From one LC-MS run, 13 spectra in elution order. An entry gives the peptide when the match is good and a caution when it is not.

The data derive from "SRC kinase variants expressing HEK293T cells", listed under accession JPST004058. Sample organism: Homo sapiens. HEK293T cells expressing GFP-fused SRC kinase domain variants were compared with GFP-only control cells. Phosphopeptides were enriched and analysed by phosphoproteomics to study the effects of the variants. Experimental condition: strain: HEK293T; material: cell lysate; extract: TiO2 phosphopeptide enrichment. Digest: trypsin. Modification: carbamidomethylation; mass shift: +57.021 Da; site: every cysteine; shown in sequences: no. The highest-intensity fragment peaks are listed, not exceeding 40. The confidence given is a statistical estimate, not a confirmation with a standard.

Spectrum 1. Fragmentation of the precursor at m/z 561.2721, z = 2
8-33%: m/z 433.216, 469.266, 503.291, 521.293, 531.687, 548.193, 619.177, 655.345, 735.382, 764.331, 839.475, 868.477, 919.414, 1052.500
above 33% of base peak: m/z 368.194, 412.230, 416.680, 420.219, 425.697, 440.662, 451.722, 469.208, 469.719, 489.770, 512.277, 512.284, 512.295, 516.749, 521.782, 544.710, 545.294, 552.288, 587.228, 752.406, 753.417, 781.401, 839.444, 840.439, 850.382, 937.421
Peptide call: ALSPGRES[Phospho]PK (90%)
Modifications: phosphorylation on S8; Source protein: T-box transcription factor TBX2 (TBX2, Q13207); Neutral mass: 1120.530 Da
Fragment matches:
420.22: y8-H3PO4++
425.70: y7++
469.21: y8++
512.28: precursor-H3PO4++
516.75: y9-H2O++
655.35: y6-H3PO4
752.41: y7-H3PO4
839.44: y8-H3PO4
850.38: y7
919.41: y8-H2O
937.42: y8

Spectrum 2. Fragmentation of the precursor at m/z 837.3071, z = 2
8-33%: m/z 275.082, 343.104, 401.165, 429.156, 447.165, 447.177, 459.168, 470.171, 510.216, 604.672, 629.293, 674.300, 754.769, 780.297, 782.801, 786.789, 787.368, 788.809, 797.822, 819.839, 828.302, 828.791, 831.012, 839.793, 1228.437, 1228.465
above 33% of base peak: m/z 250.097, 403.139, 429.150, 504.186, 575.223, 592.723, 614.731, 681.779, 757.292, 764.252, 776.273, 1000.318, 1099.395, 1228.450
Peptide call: NCTAGAVY[Phospho]TY[Phospho]HEK (99%)
Modifications: phosphorylation on Y8 and phosphorylation on Y10; Source protein: Nitric oxide synthase-interacting protein (NOSIP, Q9Y314); Neutral mass: 1672.600 Da
Fragment matches:
275.08: b2
429.16: b4-H2O
447.17: b4
504.19: b5
575.22: b6
674.30: b7
757.29: y5
764.25: b12++
780.30: y12++
828.30: precursor-H2O++
828.79: precursor-NH3++
1000.32: y6
1099.40: y7

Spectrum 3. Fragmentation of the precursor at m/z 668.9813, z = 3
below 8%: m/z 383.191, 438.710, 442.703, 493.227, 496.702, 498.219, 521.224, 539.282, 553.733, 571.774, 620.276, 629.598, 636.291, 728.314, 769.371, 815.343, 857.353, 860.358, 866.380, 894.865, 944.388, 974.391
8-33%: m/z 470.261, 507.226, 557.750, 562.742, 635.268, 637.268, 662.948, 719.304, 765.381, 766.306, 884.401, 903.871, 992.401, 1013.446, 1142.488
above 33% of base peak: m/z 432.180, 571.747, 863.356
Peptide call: none found
Neutral mass: 2003.922 Da

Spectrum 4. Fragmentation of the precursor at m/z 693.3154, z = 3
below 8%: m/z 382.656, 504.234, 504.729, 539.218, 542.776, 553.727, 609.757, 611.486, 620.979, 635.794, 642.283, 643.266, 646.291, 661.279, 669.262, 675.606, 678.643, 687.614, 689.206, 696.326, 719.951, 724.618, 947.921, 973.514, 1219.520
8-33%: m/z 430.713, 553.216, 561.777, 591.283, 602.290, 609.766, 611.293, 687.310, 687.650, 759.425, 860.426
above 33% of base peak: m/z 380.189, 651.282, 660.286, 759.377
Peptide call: S[Phospho]PPREGSQGELTPANSQSR (55%); else SPPREGS[Phospho]QGELTPANSQSR (5%)
The peaks do not settle the modification site.
Neutral mass: 2076.924 Da
Fragment matches, assuming the first:
380.19: y7++
430.71: y8++
504.23: b10-H3PO4++
542.78: y10-H2O++
553.22: b10++
591.28: y5
609.76: b11++
611.29: b12-H3PO4++
635.79: y12-NH3++
651.28: b12-H2O++
660.29: b12++
687.31: precursor-H2O+++
687.65: precursor-NH3+++
759.38: y7
860.43: y8
973.51: y9

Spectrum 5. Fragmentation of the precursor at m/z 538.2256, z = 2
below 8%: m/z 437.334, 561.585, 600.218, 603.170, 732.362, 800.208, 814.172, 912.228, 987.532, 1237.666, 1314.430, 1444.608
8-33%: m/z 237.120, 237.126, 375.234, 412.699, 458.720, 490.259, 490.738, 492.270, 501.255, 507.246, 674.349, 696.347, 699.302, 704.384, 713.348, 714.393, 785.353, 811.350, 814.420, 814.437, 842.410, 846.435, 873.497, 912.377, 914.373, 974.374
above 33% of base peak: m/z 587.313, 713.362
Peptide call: YT[Phospho]GSPDSLR (50%); else YTGS[Phospho]PDSLR (45%)
The peaks do not settle the modification site.
Neutral mass: 1074.437 Da
Fragment matches, assuming the first:
237.12: y4-NH3++
375.23: y3
490.26: y4
587.31: y5
674.35: y6
713.36: y7-H2O
912.38: y8

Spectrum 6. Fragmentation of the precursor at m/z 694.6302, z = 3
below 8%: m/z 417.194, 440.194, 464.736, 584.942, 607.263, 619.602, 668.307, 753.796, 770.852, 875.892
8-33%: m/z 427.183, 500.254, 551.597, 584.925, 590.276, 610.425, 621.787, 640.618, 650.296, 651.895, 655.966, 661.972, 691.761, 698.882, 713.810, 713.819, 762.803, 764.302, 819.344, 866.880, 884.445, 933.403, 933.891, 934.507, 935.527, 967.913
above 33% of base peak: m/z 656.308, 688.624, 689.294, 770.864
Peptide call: ESDILS[Phospho]DEDDDHRQTVK (85%)
Modifications: phosphorylation on S6; Source protein: Rho guanine nucleotide exchange factor TIAM2 (TIAM2, Q8IVF5); Neutral mass: 2080.869 Da
Fragment matches:
427.18: b4-H2O
621.79: y10++
661.97: precursor-H3PO4+++
688.62: precursor-H2O+++
713.81: y12-H3PO4++
753.80: y12-H2O++
762.80: y12++
819.34: y13++
866.88: y14-H2O++
875.89: y14++
933.40: y15++
967.91: y16-H2O++

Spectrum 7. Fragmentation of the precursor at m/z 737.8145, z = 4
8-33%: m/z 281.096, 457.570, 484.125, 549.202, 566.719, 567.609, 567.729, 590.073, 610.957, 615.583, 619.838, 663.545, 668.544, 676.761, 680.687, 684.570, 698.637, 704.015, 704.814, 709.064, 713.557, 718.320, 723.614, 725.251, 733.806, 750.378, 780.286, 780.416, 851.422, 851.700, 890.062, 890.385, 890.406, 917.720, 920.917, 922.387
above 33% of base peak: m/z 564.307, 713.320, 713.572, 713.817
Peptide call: LS[Phospho]PERSSDS[Phospho]ESNENEPHLPHGVSQR (25%); else LS[Phospho]PERSS[Phospho]DSESNENEPHLPHGVSQR (20%); else LS[Phospho]PERS[Phospho]SDSESNENEPHLPHGVSQR (15%); else LS[Phospho]PERSSDSES[Phospho]NENEPHLPHGVSQR (15%)
The peaks do not settle the modification site.
Neutral mass: 2947.229 Da
Fragment matches, assuming the first:
457.57: y12+++
564.31: y10++
567.61: y15+++
713.32: precursor-H3PO4++++
713.57: precursor-H3PO4++++ isotope
713.82: precursor-H3PO4++++ 2nd isotope
723.61: b18+++
725.25: b12++
750.38: y13++
780.42: y7
890.06: y23+++

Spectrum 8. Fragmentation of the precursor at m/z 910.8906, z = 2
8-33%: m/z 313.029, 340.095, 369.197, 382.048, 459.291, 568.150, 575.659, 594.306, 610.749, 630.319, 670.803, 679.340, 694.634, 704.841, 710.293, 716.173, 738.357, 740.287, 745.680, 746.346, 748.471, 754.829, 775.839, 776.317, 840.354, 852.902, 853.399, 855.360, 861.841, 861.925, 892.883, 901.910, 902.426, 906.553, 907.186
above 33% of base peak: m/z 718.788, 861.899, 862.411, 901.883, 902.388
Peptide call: EALAPNSLS[Phospho]PS[Phospho]PQGHR (40%); else EALAPNS[Phospho]LSPS[Phospho]PQGHR (15%); else EALAPNS[Phospho]LS[Phospho]PSPQGHR (5%)
The peaks do not settle the modification site.
Neutral mass: 1819.767 Da
Fragment matches, assuming the first:
369.20: y3
594.31: y5
718.79: y12++
840.35: y7-H2O
861.90: precursor-H3PO4++
901.88: precursor-H2O++
902.39: precursor-NH3++

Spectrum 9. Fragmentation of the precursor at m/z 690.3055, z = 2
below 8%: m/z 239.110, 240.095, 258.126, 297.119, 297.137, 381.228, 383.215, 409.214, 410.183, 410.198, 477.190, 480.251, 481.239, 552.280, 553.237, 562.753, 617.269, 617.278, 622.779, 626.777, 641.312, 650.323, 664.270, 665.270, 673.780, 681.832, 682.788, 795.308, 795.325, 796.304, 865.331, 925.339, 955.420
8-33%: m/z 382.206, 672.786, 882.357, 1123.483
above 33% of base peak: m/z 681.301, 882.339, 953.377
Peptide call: QQGLASY[Phospho]DYVR (98%)
Modifications: phosphorylation on Y7; Source protein: Plectin (PLEC, Q15149); Neutral mass: 1378.596 Da
Fragment matches:
240.10: b2-NH3
297.12: b3-NH3
477.19: y7++
481.24: b5-NH3
552.28: y4
553.24: y9-H2O++
617.27: y10-H2O++
641.31: precursor-H3PO4++
681.30: precursor-H2O++
795.31: y5
882.34: y6
925.34: b8-H2O
953.38: y7
1123.48: y9

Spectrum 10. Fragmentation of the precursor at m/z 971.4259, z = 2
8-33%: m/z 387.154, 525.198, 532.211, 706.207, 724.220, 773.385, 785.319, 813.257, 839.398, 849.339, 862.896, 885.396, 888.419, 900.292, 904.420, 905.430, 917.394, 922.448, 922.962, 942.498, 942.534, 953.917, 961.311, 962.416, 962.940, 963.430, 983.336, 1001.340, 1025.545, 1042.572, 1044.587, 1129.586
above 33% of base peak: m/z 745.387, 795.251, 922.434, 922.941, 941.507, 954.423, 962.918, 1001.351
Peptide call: SPSDSS[Phospho]TASTPVAEQIER (25%); else SPSDSST[Phospho]ASTPVAEQIER (20%); else S[Phospho]PSDSSTASTPVAEQIER (20%); else SPSDS[Phospho]STASTPVAEQIER (20%)
The peaks do not settle the modification site.
Source protein: Drebrin (DBN1, Q16643); Neutral mass: 1940.837 Da
Fragment matches, assuming the first:
387.15: b4
724.22: b7-H2O
745.39: y6
795.25: b8-H2O
813.26: b8
900.29: b9
922.43: precursor-H3PO4++
922.94: precursor-H3PO4++ isotope
941.51: y8
962.42: precursor-H2O++
962.92: precursor-NH3++
983.34: b10-H2O
1001.35: b10
1025.55: y9-NH3
1042.57: y9
1129.59: y10

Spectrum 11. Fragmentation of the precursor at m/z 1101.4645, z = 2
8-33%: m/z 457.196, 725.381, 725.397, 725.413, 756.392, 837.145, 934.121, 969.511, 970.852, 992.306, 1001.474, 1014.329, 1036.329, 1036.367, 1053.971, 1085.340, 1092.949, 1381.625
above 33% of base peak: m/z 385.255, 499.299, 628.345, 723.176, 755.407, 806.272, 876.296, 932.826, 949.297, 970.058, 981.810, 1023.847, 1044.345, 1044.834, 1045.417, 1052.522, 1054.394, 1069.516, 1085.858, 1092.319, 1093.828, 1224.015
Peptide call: VTDDMY[Phospho]AEQTENPENPLR (75%); else VTDDMYAEQT[Phospho]ENPENPLR (10%)
The peaks do not settle the modification site.
Source protein: Transcriptional regulator QRICH1 (QRICH1, Q2TAL8); Neutral mass: 2200.914 Da
Fragment matches, assuming the first:
385.26: y3
499.30: y4
628.35: y5
725.40: y6
876.30: b7
1069.52: y9
1092.95: precursor-NH3++

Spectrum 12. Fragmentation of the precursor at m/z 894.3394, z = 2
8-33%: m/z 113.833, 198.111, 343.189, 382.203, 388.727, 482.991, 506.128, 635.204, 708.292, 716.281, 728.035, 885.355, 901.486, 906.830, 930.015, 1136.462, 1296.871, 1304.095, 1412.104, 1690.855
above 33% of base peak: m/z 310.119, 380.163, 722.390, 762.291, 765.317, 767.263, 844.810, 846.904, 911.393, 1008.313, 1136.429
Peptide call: FCNTEDEETMY[Phospho]LR (55%); else FCNTEDEET[Phospho]MYLR (5%)
The peaks do not settle the modification site.
Neutral mass: 1786.664 Da
Fragment matches, assuming the first:
635.20: b5-NH3
767.26: b6
1008.31: b8-NH3
1136.43: y8

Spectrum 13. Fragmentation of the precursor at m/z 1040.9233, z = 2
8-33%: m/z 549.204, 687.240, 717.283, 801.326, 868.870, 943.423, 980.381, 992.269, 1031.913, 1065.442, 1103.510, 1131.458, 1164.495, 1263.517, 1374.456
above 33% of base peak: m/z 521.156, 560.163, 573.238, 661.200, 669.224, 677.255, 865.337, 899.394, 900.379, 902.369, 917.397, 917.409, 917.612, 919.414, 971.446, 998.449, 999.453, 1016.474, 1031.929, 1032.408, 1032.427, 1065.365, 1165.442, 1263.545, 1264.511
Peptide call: TDMDNQIVVSDY[Phospho]AQMDR (90%)
Modifications: phosphorylation on Y12; Source protein: T-complex protein 1 subunit delta (CCT4, P50991); Neutral mass: 2079.832 Da
Fragment matches:
560.16: b5-NH3
687.24: b6-H2O
899.39: b8-H2O
900.38: b8-NH3
917.41: b8
999.45: b9-NH3
1016.47: b9
1031.91: precursor-H2O++
1032.41: precursor-NH3++
1103.51: b10
1263.52: y10